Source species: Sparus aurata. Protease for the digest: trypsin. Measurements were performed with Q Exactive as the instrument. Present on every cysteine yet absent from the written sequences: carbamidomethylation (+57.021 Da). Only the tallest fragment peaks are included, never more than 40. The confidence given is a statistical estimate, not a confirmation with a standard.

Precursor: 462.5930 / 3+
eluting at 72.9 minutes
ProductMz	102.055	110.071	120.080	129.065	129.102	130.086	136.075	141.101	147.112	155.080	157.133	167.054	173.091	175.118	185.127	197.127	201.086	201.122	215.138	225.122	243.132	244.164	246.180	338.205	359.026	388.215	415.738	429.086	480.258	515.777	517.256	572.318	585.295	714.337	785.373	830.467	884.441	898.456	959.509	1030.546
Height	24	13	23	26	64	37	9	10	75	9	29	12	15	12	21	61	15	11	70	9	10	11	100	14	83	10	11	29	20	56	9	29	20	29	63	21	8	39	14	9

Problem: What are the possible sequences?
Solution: EILAEAERLDVK
Confidence: near certain

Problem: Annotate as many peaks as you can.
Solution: 147.11: y1, 246.18: y2, 830.47: y7, 415.74: y7 2+, 959.51: y8, 480.26: y8 2+, 1030.55: y9, 515.78: y9 2+, 572.32: y10 2+, 243.13: b2, 129.10: y1-H2O, 130.09: y1-NH3, 225.12: b2-H2O, 338.21: b3-H2O, 102.06: a1, 215.14: a2, 157.13: internal-LA-CO, 173.09: internal-AE-CO, 185.13: internal-LA, 201.09: internal-AE

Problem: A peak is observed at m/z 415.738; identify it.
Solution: That's y7 2+ at m/z 415.738, in other words the last 7 residues (AERLDVK), charge 2+.

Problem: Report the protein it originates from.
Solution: Eukaryotic translation initiation factor 5 (EIF5, A0A671WK97), residues 292 to 303.